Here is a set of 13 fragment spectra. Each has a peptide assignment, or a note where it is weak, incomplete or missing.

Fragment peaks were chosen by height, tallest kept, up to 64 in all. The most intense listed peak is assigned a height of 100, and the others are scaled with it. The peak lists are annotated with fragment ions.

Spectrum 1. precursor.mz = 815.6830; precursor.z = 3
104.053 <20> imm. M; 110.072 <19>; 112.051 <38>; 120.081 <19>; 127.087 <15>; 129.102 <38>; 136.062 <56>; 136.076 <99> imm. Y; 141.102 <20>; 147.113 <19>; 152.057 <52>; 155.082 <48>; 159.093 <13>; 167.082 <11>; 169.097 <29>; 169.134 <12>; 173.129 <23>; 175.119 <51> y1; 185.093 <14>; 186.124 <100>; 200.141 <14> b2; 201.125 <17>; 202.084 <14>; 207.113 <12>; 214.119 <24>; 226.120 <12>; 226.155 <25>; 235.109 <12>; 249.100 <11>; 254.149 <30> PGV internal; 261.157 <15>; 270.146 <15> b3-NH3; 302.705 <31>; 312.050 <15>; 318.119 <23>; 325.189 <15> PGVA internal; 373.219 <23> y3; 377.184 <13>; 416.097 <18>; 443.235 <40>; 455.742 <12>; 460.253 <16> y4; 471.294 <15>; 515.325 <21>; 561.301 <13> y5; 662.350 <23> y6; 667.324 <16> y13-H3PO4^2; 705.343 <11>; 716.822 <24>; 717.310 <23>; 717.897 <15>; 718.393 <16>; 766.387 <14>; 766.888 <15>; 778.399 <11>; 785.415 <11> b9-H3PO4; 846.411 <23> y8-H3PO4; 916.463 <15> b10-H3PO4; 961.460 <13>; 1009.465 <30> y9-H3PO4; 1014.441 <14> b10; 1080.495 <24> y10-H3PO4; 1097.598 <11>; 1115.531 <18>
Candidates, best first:
- KASTTIS[+79.9663]GGMPGVAYS[+79.9663]DTTSPTR (30%)
- KASTT[+79.9663]ISGGMPGVAYS[+79.9663]DTTSPTR (25%)
- KAS[+79.9663]TTISGGMPGVAYS[+79.9663]DTTSPTR (25%)
- KAST[+79.9663]TISGGMPGVAYS[+79.9663]DTTSPTR (20%)
These differ only in where the modification sits.
Protein match: Uncharacterized protein (NCU01846, V5IPE0)
Measured neutral mass: 2444.027 Da

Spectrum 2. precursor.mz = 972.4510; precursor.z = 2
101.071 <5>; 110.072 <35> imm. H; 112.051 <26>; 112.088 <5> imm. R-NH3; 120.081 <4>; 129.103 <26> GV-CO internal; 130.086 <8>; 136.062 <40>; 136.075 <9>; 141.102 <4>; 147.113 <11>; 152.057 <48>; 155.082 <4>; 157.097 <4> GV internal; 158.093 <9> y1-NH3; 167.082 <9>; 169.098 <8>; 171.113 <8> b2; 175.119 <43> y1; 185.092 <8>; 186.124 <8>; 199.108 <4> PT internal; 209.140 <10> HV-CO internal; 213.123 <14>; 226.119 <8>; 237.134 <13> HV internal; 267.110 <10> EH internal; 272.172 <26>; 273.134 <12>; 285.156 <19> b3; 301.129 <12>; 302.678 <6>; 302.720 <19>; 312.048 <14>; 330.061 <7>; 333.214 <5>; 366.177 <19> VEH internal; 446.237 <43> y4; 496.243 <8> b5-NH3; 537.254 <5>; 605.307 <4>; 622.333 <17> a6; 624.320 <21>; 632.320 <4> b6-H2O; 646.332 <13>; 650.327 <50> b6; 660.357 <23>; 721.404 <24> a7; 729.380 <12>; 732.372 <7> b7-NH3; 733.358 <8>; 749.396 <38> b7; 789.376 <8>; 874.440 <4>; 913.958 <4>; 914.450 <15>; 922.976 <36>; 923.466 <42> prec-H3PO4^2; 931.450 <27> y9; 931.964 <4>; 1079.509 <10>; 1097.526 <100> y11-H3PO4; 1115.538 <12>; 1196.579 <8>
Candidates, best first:
- LGNVEHVPS[+79.9663]PTATDGVDR (90%)
PTMs: phosphorylation on S9
Formula: C78H127N24O32P
Protein match: DUF2293 domain-containing protein (NCU06734, Q1K8U8)
Measured neutral mass: 1942.887 Da
Order not shown by the fragments: L1-G2, V4-H6, P8-S9, P10-D14, G15-D17

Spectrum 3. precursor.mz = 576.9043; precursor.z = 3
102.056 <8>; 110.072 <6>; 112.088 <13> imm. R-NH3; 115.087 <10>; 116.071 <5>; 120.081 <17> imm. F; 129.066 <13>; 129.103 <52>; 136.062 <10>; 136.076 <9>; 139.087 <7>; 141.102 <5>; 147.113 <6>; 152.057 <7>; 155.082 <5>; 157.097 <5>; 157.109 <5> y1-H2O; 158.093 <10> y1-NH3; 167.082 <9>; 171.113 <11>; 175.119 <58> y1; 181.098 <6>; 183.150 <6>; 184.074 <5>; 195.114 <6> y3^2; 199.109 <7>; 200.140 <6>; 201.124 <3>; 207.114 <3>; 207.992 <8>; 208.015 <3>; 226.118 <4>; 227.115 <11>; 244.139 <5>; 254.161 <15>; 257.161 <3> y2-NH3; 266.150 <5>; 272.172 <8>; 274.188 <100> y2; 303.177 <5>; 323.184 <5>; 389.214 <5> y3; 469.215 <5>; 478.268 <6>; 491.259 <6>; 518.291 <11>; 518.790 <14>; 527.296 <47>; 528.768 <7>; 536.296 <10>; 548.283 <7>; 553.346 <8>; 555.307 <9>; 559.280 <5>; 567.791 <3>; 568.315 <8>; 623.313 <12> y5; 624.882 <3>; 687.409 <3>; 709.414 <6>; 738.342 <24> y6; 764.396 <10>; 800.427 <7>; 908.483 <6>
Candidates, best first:
- S[+79.9663]SSRS[+79.9663]PTKDSFDVR (20%)
- SSSRS[+79.9663]PT[+79.9663]KDSFDVR (15%)
- SSS[+79.9663]RS[+79.9663]PTKDSFDVR (10%)
- S[+79.9663]SSRSPT[+79.9663]KDSFDVR (10%)
These differ only in where the modification sits.
Measured neutral mass: 1727.691 Da

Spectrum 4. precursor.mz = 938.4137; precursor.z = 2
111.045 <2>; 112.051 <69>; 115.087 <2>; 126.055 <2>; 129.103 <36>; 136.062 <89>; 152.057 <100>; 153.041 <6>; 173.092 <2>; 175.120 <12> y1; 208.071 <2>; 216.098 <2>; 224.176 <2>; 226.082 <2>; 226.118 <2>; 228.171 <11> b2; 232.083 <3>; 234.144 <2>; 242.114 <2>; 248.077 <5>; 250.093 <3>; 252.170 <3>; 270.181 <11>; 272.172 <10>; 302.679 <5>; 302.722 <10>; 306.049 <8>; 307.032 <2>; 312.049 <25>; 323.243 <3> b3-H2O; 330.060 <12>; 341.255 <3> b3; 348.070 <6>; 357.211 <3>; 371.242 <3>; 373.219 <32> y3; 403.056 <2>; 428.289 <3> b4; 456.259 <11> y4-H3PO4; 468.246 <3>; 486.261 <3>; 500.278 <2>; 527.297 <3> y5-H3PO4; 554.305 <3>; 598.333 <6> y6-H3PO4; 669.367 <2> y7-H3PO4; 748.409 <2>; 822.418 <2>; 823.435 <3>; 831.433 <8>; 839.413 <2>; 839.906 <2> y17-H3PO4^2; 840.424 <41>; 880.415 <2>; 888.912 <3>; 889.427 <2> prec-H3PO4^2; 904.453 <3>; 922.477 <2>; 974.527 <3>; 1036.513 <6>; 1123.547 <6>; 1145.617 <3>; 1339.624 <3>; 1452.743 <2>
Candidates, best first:
- VKLSES[+79.9663]GGPSSAAAT[+79.9663]PTR (45%)
- VKLSESGGPSS[+79.9663]AAAT[+79.9663]PTR (20%)
- VKLSESGGPS[+79.9663]SAAAT[+79.9663]PTR (15%)
- VKLS[+79.9663]ESGGPSSAAAT[+79.9663]PTR (10%)
These differ only in where the modification sits.
Protein match: High mobility group protein (NCU02819, V5IQP5)
Measured neutral mass: 1874.813 Da

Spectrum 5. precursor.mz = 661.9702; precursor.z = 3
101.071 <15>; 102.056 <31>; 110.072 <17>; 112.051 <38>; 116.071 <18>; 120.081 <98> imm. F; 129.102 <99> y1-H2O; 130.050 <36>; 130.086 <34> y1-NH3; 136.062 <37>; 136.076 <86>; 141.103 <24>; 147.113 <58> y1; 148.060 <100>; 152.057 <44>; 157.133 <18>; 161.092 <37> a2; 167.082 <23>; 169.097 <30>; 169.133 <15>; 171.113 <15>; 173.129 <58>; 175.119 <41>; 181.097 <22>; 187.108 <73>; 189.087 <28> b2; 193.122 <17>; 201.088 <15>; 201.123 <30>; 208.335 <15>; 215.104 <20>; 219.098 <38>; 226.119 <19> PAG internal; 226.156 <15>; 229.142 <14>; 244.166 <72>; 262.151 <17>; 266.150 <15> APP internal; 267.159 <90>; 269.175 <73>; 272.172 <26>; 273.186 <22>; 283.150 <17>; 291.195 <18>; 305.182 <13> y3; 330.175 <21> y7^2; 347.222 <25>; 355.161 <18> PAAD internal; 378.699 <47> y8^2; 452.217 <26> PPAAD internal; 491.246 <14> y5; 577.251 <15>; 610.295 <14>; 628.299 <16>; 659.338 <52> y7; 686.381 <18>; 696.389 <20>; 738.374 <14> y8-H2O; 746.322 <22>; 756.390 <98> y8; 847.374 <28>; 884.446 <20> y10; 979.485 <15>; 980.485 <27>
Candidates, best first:
- TSFGLGSTT[+79.9663]PAGAPPAADASK (60%)
- TSFGLGST[+79.9663]TPAGAPPAADASK (15%)
- TSFGLGS[+79.9663]TTPAGAPPAADASK (15%)
These differ only in where the modification sits.
Protein match: Nucleoporin NSP1 (NCU02808, Q7SEK6)
Measured neutral mass: 1982.889 Da

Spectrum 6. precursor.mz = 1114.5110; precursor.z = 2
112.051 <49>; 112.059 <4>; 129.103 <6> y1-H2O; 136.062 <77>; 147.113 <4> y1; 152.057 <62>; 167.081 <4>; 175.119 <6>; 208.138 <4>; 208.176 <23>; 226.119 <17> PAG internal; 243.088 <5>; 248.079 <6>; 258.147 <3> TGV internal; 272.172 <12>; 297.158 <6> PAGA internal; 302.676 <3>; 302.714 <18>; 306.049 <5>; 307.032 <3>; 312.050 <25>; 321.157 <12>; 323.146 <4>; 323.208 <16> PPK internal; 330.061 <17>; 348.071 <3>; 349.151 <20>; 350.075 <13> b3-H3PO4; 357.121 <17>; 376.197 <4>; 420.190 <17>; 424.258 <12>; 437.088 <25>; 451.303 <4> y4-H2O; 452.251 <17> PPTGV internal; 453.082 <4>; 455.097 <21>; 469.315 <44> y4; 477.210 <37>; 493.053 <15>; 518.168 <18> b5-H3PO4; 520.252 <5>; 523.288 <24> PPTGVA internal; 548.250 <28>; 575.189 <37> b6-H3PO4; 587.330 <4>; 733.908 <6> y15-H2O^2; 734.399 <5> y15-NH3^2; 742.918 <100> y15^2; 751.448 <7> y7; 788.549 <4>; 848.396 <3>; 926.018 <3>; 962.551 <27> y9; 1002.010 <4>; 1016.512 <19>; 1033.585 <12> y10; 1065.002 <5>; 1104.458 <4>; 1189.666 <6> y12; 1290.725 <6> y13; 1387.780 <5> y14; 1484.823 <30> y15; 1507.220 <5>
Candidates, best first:
- [+42.0106]-S[+79.9663]AS[+79.9663]PAGAPPTGVAPNGPQPPKK (99%)
PTMs: acetylation on the N-terminus, phosphorylation on S1 and phosphorylation on S3
Formula: C91H148N26O35P2
Protein match: Uncharacterized protein (NCU04363, Q7RWR7)
Measured neutral mass: 2227.007 Da
Order not shown by the fragments: S1-A7, G11-V12, P14-N15, G16-Q18, P19-K21

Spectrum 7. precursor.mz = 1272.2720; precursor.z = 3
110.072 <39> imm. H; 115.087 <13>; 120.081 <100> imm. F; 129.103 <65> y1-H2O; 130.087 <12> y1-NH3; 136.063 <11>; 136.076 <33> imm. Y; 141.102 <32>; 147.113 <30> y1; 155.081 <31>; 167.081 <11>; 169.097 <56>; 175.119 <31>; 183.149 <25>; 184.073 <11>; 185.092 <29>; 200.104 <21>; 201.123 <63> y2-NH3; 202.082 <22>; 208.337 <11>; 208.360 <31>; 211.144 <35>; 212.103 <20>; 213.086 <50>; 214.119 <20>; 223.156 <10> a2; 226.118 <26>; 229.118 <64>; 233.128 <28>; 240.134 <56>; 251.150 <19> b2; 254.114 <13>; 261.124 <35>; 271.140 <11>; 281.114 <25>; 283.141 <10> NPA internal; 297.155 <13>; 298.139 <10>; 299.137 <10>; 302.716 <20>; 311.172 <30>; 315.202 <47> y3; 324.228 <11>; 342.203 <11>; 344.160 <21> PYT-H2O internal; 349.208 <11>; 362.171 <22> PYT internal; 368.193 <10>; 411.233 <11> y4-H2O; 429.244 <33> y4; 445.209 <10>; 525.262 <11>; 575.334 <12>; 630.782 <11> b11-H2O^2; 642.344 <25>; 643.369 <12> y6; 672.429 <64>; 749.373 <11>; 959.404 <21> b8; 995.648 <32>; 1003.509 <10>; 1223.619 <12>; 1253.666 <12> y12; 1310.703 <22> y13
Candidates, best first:
- HIATYEDEFATLAGDSSAPYTTYGPDVAEVTINPAK (60%)
Measured neutral mass: 3813.794 Da

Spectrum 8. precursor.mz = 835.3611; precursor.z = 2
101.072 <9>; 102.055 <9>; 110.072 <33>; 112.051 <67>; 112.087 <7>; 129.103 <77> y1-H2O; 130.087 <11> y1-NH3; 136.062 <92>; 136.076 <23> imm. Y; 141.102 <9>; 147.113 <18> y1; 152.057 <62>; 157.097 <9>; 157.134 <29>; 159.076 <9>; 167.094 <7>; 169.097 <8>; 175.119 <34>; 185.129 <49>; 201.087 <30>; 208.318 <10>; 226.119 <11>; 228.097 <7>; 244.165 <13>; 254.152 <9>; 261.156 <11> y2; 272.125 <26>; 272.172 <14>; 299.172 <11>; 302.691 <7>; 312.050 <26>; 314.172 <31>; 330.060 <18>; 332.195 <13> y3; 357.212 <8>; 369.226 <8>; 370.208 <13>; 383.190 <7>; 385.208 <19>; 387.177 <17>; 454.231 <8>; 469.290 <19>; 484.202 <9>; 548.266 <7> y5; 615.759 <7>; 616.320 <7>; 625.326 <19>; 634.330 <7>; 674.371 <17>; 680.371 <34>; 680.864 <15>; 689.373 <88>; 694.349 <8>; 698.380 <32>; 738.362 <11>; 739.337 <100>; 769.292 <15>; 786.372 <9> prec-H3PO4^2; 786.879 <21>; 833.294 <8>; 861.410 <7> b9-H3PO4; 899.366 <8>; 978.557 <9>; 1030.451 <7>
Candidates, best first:
- KTGS[+79.9663]VDGYAYTDANK (60%)
- KT[+79.9663]GSVDGYAYTDANK (20%)
- KTGSVDGYAY[+79.9663]TDANK (5%)
These differ only in where the modification sits.
Protein match: Cytochrome c (cyc-1, P00048)
Measured neutral mass: 1668.708 Da

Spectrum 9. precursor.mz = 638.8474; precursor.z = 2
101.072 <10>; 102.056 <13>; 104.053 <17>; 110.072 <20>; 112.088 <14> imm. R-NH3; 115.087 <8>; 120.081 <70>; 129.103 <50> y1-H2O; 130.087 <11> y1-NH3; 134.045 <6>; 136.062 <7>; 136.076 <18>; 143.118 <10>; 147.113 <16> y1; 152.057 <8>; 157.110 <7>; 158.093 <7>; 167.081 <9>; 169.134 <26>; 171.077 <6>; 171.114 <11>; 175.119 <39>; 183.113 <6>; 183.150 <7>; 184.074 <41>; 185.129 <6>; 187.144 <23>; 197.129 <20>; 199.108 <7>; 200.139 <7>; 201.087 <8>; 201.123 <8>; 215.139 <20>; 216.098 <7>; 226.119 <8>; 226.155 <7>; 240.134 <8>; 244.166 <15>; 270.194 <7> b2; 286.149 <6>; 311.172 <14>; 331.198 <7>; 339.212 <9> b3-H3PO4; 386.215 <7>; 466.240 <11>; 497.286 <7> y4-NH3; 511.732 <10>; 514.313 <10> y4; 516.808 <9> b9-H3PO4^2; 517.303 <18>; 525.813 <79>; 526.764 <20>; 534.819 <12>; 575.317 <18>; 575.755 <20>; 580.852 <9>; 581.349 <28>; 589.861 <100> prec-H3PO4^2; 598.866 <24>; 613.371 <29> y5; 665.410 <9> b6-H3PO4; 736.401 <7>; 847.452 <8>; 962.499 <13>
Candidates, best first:
- RLS[+79.9663]NIVPNRK (99%)
PTMs: phosphorylation on S3
Formula: C51H94N19O17P
Protein match: ADF-H domain-containing protein (NCU00432, U9W3H7)
Measured neutral mass: 1275.680 Da
Order not shown by the fragments: R1-L2, S3-I5, P7-R9

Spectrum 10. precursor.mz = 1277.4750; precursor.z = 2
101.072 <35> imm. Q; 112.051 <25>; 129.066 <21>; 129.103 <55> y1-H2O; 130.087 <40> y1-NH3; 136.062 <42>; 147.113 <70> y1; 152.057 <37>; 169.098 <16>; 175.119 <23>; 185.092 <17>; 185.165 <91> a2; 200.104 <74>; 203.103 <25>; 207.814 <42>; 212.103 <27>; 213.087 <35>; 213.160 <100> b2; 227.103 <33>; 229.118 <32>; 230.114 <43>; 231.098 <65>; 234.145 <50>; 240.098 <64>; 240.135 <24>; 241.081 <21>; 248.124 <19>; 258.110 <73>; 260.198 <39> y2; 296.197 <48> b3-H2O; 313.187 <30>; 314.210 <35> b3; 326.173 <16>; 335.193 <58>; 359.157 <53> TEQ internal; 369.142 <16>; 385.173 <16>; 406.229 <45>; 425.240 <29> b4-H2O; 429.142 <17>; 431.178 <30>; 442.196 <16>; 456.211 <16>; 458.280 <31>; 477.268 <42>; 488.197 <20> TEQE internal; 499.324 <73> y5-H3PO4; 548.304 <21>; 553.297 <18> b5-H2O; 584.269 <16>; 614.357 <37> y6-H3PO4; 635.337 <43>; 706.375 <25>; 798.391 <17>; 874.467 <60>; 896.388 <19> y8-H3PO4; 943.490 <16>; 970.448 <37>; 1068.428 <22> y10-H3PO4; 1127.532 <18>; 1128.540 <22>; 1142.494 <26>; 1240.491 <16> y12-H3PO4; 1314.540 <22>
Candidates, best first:
- VLTEQEGDGDGDGDGDS[+79.9663]DDGS[+79.9663]IIK (90%)
PTMs: phosphorylation on S17 and phosphorylation on S21
Formula: C94H150N26O53P2
Protein match: GMP synthase (NCU06311, Q7SAC0)
Measured neutral mass: 2552.935 Da
Order not shown by the fragments: V1-L2, E4-I22

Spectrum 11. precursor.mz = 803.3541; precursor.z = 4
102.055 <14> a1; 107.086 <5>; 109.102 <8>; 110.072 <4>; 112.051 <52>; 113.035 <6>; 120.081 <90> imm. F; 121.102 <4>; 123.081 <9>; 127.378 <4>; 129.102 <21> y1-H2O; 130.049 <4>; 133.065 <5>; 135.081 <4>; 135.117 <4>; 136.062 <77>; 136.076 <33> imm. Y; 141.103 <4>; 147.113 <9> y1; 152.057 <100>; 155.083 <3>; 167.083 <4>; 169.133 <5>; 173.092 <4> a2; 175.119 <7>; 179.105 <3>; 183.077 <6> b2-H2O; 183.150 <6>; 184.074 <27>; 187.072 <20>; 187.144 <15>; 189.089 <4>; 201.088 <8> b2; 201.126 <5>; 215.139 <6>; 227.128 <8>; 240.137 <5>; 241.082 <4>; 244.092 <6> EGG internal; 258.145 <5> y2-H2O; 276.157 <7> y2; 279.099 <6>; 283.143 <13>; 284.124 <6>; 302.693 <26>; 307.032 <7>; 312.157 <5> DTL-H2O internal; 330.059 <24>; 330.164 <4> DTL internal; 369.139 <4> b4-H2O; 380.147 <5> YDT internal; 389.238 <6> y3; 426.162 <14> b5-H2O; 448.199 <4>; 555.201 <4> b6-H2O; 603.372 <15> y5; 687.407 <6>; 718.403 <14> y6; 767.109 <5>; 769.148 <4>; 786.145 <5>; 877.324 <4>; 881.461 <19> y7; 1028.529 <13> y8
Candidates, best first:
- EAEGGEAGSDADEEEKNAVT[+79.9663]LFYDTLIEK (45%)
- EAEGGEAGS[+79.9663]DADEEEKNAVTLFYDTLIEK (45%)
These differ only in where the modification sits.
Protein match: FACT complex subunit ctc-1 (ctc-1, Q7RWW0)
Measured neutral mass: 3209.387 Da

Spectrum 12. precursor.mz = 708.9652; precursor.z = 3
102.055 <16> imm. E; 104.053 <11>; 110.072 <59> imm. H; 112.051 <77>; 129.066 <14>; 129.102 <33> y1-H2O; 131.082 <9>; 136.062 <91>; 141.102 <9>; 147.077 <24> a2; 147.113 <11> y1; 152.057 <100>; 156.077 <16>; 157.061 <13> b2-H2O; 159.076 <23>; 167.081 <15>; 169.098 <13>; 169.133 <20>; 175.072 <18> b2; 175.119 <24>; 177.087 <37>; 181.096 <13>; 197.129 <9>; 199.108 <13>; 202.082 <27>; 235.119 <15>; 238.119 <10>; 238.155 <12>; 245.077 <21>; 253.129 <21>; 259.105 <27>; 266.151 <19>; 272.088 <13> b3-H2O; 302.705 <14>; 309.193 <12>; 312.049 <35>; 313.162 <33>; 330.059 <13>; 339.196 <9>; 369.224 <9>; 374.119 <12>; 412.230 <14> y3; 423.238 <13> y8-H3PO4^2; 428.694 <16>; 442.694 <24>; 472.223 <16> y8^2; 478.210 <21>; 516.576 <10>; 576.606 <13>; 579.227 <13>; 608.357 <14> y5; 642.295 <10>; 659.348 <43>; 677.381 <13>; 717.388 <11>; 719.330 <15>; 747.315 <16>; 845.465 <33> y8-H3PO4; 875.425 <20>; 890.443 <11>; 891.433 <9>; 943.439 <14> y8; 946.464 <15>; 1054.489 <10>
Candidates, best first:
- SSDEELSAS[+79.9663]PVPAS[+79.9663]PVHQK (70%)
- SSDEELS[+79.9663]ASPVPAS[+79.9663]PVHQK (15%)
These differ only in where the modification sits.
Measured neutral mass: 2123.874 Da

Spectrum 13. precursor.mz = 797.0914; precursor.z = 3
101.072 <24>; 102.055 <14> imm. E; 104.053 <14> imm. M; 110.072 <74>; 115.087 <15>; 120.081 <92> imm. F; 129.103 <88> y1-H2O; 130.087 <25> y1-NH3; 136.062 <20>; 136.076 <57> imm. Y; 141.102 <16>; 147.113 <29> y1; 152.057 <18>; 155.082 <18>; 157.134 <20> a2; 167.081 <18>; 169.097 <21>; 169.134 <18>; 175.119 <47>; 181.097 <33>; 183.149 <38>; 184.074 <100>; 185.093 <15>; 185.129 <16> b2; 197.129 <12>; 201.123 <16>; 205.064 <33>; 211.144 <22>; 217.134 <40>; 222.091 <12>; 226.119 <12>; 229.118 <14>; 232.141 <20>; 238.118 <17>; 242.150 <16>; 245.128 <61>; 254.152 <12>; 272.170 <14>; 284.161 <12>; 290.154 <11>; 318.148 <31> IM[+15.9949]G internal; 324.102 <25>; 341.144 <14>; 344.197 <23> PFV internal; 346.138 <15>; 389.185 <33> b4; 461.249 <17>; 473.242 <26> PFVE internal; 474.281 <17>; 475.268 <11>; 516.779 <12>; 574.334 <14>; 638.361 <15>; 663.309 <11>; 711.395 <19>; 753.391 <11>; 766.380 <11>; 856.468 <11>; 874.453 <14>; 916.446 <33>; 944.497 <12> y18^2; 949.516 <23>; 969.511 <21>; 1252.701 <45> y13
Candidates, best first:
- AIM[+15.9949]GLPFVEYPAIDRPSGGVGVK (60%)
Measured neutral mass: 2388.252 Da

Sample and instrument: Derived from Neurospora crassa. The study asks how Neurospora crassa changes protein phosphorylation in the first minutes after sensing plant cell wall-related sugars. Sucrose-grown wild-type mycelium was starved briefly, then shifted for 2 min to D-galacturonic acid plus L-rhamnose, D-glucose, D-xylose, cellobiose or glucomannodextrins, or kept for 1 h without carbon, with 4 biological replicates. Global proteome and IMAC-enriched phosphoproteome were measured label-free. Protease used: trypsin. Measurements were performed with Q Exactive as the instrument.